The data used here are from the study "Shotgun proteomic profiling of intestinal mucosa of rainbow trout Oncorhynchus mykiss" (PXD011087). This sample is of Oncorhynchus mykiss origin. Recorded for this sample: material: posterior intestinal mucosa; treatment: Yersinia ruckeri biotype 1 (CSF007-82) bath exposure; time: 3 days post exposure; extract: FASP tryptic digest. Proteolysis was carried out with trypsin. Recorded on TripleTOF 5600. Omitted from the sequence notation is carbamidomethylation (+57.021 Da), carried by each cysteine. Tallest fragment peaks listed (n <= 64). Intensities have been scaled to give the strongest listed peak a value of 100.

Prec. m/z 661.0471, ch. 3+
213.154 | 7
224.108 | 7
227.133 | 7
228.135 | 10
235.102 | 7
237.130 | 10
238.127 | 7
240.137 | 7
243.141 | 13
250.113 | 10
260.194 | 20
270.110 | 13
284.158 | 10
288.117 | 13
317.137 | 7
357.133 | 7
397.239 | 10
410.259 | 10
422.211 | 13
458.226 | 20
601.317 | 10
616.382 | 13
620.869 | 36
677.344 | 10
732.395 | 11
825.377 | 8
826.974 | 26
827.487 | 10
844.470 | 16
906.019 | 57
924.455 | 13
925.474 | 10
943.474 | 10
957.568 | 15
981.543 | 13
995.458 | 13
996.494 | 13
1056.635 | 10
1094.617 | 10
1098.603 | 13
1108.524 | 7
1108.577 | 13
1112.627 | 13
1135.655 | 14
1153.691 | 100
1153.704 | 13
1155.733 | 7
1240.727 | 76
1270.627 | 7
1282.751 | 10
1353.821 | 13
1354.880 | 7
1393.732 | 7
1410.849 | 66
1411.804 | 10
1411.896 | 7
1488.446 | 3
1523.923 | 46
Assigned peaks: 260.19 [y2+ +LK]; 957.57 [y8+]; 1056.64 [y9+ +V]; 1153.69 [y10+ +P]; 1240.73 [y11+ +S]; 620.87 [y11++]; 1353.82 [y12+ +I]; 1410.85 [y13+ +G]; 1523.92 [y14+ +L]; 826.97 [y15++ +E]; 906.02 [y17++ +GT]; 228.14 [b3+ +AVG]; 458.23 [b5+ +TE]; 270.11 [internal GTE-H2O]; 288.12 [internal GTE]
Assignment: AVGTELGISPVIIRGEELK - 99%
Modified residues: none
Calculated mass: 1980.1255 Da
Intensity explained: 56%
Cleavages seen: 11 of 18
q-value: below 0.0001